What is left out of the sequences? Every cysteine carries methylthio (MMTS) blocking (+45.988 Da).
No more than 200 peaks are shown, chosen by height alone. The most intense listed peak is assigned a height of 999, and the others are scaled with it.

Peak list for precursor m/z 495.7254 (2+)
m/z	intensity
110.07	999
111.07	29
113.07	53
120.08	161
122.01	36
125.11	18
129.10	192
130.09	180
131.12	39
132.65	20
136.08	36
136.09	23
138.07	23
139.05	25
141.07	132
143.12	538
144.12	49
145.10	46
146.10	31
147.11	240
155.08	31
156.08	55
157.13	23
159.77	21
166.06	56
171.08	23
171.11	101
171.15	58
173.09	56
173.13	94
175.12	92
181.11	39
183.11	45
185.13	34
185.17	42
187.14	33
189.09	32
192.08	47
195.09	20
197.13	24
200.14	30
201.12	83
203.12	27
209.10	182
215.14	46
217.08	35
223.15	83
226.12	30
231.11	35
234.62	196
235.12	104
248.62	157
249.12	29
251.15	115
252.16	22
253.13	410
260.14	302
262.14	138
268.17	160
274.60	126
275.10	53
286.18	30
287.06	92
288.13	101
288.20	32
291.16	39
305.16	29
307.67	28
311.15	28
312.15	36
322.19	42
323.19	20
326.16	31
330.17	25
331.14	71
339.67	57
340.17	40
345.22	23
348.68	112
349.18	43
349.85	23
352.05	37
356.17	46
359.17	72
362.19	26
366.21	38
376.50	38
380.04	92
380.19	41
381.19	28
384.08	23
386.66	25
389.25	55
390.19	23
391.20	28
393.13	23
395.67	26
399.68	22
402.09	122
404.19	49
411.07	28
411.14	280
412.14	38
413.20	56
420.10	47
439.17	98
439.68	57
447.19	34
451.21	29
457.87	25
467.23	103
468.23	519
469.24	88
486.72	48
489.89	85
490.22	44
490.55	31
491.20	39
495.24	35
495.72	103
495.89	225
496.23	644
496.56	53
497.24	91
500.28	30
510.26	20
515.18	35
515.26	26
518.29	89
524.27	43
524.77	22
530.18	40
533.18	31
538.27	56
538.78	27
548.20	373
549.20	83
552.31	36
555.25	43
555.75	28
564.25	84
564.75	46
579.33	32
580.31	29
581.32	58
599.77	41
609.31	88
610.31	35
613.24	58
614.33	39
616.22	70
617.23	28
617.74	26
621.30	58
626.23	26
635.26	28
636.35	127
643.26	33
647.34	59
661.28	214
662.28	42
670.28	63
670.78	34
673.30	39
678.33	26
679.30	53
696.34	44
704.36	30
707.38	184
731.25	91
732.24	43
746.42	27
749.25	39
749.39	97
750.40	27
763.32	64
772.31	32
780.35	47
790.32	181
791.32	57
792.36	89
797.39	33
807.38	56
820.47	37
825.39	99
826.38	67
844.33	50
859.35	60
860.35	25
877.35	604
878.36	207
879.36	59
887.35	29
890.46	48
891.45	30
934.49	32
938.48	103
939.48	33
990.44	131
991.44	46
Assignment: LSELHCDK
ID confidence: 0.99
Other contenders: n/a
Formula: C40H67N11O14S2
Theoretical neutral mass: 989.4310 Da
Explained intensity: 33%
Bonds covered: 7 of 7
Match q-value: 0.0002
Order taken from the database: none
Assignments: 110.07 H immonium, 111.07 H immonium M+1, 129.10 y1-H2O, 130.09 y1-NH3, 147.11 y1, 173.13 a2, 183.11 b2-H2O, 201.12 b2, 262.14 y2, 274.60 y4++, 275.10 y4++ M+1, 312.15 b3-H2O, 330.17 b3, 331.14 y5++, 362.19 internal-ELH-H2O, 380.19 internal-ELH, 386.66 y6-H2O++, 393.13 y3-H2O, 395.67 y6++, 402.09 internal-HCD, 411.14 y3, 412.14 y3 M+1, 486.72 parent-H2O++, 495.72 parent++, 515.18 internal-LHCD, 530.18 y4-H2O, 548.20 y4, 549.20 y4 M+1, 552.31 a5, 580.31 b5, 661.28 y5, 662.28 y5 M+1, 772.31 y6-H2O, 790.32 y6, 791.32 y6 M+1, 844.33 b7, 877.35 y7, 878.36 y7 M+1, 879.36 y7 M+2, 990.44 parent, 991.44 parent M+1

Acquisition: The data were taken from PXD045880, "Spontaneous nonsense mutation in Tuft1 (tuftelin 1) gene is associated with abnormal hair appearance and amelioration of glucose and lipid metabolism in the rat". The sample was taken from Rattus norvegicus. Conditions of this sample: strain: BXH6 recombinant inbred; material: liver; genotype: wild type. The enzyme used for digestion was trypsin. The fragmentation method was HCD, and the measurements were made on Orbitrap Exploris 480.